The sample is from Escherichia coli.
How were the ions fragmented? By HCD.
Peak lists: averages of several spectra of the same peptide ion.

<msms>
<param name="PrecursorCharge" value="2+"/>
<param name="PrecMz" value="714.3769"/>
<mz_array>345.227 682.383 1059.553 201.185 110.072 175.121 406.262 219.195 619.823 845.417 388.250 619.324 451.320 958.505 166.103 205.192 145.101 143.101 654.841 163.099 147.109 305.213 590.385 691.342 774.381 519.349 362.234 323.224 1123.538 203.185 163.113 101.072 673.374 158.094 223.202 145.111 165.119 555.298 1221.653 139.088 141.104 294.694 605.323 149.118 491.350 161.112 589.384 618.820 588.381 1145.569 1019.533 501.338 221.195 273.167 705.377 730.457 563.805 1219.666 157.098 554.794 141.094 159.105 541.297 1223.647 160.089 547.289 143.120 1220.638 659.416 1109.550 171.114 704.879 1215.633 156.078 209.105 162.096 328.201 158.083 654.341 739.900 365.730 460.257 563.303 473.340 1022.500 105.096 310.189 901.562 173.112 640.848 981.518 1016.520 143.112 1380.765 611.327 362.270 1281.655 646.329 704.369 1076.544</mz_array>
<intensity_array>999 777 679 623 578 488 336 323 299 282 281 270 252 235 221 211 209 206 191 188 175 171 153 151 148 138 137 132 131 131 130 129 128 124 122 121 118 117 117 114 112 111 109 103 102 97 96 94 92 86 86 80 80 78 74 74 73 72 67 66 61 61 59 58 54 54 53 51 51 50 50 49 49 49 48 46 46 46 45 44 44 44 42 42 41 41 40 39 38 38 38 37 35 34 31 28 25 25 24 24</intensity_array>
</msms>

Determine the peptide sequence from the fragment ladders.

Precursor neutral mass is 1426.739 Da (m/z 714.3769, charge state 2+).

We read the y series from the C-terminus, starting from water plus a proton (19.018):
y1 175.121: +156.103 = R
y3 345.227: +170.106 = a gap, perhaps A + V, or G + L/I
y4 460.257: +115.030 = D
y5 547.289: +87.032 = S
y7 691.342: +144.053 = a gap, perhaps G + S
y? 1022.500: +331.158 = an unresolved gap
Between the last y ion and the whole peptide (MH+): 405.25 = T with the terminal +304.21

Take a proton (1.007) as the start and read the b series from the N-terminus:
b1 406.262: +405.255 = T with the terminal +304.21
b2 519.349: +113.087 = L/I
b3 590.385: +71.036 = A

b 590.385 plus y 691.342 differs from the neutral mass plus two protons by 147.03 = M(+15.99)

What the steps support is [iTRAQ8plex]-TLAM[Oxidation](144.053 Da)SD(170.106 Da)R; they leave the rest open. Mass does not tell L from I, so L stands for either.

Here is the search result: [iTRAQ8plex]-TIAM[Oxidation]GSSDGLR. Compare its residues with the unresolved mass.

GS accounts for the 144.053 gap (calc. 144.053).
GL accounts for the 170.106 gap (calc. 170.106).
Whole peptide: calculated 1426.739 Da, measured 1426.739.

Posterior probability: 99%
Labelled peaks:
mz,ion
158.094,y1-NH3
175.121,y1
305.213,tag ion
328.201,y3-NH3
345.227,y3
406.262,b1
460.257,y4
491.350,a2
501.338,b2-H2O
519.349,b2
547.289,y5
590.385,b3
682.383,precursor-CH4SO++
691.342,y7
705.377,precursor-H2O++
774.381,y8-CH4SO
845.417,y9-CH4SO
958.505,y10-CH4SO
1019.533,b8-CH4SO
1022.500,y10